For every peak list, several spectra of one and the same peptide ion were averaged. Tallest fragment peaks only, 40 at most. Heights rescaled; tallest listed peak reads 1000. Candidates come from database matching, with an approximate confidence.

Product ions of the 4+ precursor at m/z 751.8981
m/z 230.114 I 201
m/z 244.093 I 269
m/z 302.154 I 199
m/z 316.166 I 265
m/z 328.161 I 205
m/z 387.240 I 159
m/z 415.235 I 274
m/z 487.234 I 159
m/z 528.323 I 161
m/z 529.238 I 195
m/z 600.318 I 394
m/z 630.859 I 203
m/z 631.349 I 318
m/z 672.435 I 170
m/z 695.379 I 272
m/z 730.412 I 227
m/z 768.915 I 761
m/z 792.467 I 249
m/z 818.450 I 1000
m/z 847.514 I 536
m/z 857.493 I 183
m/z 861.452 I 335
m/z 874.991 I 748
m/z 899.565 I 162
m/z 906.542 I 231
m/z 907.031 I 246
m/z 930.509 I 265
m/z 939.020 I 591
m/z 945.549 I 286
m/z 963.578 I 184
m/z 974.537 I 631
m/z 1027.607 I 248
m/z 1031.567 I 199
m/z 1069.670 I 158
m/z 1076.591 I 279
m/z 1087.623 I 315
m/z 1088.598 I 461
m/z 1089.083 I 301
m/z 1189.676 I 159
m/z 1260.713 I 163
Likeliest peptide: AMVQGITQNNAQIVFEALMSNLRKEAK - very strong
Formula: C129H218N38O40S2
Bond coverage: 14 of 26
Order not fixed by the main ion series: A1-V3, Q4-G5, T7-N9, S20-K27
Explained peaks: 230.114 internal-TQ, 302.154 b3+, 316.166 internal-ALM, 487.234 b5+, 600.318 b6+, 630.859 y11++, 695.379 y12++, 768.915 y13++, 818.450 y14++, 874.991 y15++, 930.509 y16-NH3++, 939.020 y16++, 945.549 y8+, 974.537 y17++, 1031.567 y18++, 1076.591 y9+, 1189.676 y10+, 1260.713 y11+

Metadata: Sample source (organism): Escherichia coli. Fragmented using HCD.